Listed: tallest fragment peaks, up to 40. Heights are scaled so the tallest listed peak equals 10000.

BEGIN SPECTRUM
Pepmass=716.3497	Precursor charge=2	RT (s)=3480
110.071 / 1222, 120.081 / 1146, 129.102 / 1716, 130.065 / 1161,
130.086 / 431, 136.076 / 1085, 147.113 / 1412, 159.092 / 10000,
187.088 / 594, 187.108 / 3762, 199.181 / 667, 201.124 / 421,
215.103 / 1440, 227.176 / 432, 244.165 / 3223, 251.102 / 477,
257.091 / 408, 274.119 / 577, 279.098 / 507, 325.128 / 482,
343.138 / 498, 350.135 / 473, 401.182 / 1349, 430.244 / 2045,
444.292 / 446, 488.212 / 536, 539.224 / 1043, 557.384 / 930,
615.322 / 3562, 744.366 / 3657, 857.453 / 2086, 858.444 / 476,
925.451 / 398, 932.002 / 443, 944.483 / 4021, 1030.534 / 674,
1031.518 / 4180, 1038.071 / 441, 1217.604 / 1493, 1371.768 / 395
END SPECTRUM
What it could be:
  DVWSSIQ[Deamidated]GQWPK	0.99
Mods: deamidation on Q7
Precursor error: +1.3 ppm
Matched intensity: 76%
Cleavages seen: 9 of 11
Protein match: AT-rich interactive domain-containing protein 4B (ARID4B, Q4LE39)
Location: 926-937
Assignments: 129.102 -> y1-H2O; 130.086 -> y1-NH3; 147.113 -> y1; 159.092 -> imm W; 187.108 -> a2; 201.124 -> int(SI); 215.103 -> b2; 244.165 -> y2; 274.119 -> int(WS); 401.182 -> b3; 430.244 -> y3; 488.212 -> b4; 615.322 -> y5; 744.366 -> y6; 857.453 -> y7; 944.483 -> y8; 1031.518 -> y9; 1217.604 -> y10

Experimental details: Origin (species): Homo sapiens. The proteins were cleaved with trypsin. Fragmentation: HCD.